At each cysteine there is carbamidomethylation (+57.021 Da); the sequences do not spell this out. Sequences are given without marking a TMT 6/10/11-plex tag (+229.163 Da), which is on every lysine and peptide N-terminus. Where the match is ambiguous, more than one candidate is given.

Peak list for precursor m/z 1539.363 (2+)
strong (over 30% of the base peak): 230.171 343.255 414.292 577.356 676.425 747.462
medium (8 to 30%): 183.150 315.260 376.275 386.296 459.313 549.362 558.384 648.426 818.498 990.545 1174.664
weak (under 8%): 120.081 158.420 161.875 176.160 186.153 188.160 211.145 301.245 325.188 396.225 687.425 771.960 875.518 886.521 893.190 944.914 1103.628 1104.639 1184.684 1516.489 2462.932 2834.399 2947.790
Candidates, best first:
1) LAYVAAGDLAPINAFIGGLAAQEVM[Oxidation]K, 90%
Modifications: oxidation on M25 | Molecular formula: C135[13C]8H231N31[15N]2O39S | Monoisotopic mass: 3076.7037 Da | Explained intensity: 93% | Cleavages seen: 11 of 25 | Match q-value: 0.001 | Protein: Ubiquitin-like modifier-activating enzyme 1 (Uba1, Q02053) | Location: 386-411 | Precursor neutral mass: 3076.711 Da
Ions assigned: 230.171: intact tag; 414.292: b2; 577.356: b3; 343.255: b1; 676.425: b4; 747.462: b5; 990.545: b8; 315.260: a1; 549.362: a3; 459.313: y2-CH4SO; 386.296: a2; 648.426: a4; 376.275: y1; 818.498: b6; 183.150: internal PI-CO; 1174.664: b10; 558.384: y3-CH4SO; 325.188: internal PIN; 687.425: y4-CH4SO; 396.225: internal APIN; 1104.639: b9 iso1; 1103.628: b9; 120.081: imm F; 1184.684: y10-CH4SO; 875.518: b7; 211.145: internal PI; 886.521: y6-CH4SO

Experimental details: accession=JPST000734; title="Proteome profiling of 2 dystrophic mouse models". Sample source (organism): Mus musculus. The sample: strain: C57BL/6 background; material: tibialis anterior muscle; health: mixed: healthy and Duchenne muscular dystrophy models; time: 80 weeks of age; multiplexed genotypes: wild type, mdx, mdx52 (3 mice each); fraction: IEF fraction 40. For digestion, trypsin was used. Acquisition details: instrument Q Exactive, fragmentation HCD.